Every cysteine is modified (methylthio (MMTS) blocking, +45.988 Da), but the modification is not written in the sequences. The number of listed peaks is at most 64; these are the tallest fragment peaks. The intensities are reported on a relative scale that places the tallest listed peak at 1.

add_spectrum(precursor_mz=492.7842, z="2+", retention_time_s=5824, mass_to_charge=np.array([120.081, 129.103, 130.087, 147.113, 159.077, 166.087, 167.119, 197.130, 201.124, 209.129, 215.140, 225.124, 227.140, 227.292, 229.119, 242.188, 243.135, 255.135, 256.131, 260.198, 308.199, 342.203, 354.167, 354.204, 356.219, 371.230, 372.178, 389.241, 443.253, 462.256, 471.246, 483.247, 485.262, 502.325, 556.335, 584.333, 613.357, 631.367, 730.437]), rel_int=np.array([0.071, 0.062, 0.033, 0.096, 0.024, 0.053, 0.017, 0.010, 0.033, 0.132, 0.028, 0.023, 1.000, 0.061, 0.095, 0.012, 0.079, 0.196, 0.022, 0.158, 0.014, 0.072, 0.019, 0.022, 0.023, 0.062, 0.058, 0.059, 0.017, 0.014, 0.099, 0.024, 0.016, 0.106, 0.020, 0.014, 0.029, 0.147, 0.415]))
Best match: [Delta:H(2)C(2)]-DIVELELK - probable, 85%
Theoretical neutral mass: 983.5539 Da; Precursor mass error: -0.1 ppm; Explained intensity: 86%; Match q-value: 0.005; Observed mass: 983.554 Da
Assigned peaks:
m/z 129.103: y1-H2O
m/z 130.087: y1-NH3
m/z 147.113: y1
m/z 201.124: internal VE-CO
m/z 215.140: internal EL-CO
m/z 225.124: internal EL-H2O
m/z 227.140: a2
m/z 229.119: internal VE
m/z 242.188: y2-H2O
m/z 243.135: internal EL
m/z 255.135: b2
m/z 260.198: y2
m/z 342.203: internal IVE
m/z 354.167: internal ELE-H2O
m/z 354.204: b3
m/z 356.219: internal LEL
m/z 371.230: y3-H2O
m/z 372.178: internal ELE
m/z 389.241: y3
m/z 471.246: internal VELE
m/z 483.247: b4
m/z 485.262: internal ELEL
m/z 502.325: y4
m/z 613.357: y5-H2O
m/z 631.367: y5
m/z 730.437: y6

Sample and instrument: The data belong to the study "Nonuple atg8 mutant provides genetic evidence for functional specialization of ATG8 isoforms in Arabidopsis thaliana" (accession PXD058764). The biological source of the sample is Arabidopsis thaliana. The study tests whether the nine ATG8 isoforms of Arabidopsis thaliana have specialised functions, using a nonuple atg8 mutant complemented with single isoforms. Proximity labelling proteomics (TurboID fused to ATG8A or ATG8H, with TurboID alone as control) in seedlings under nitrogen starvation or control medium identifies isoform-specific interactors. Conditions of this sample: strain: Col-0; material: seedlings, 7-day-old; extract: streptavidin pull-down of biotinylated proteins, on-bead trypsin digest. The proteins were cleaved with trypsin. Data were collected with HCD fragmentation on Orbitrap Exploris 480.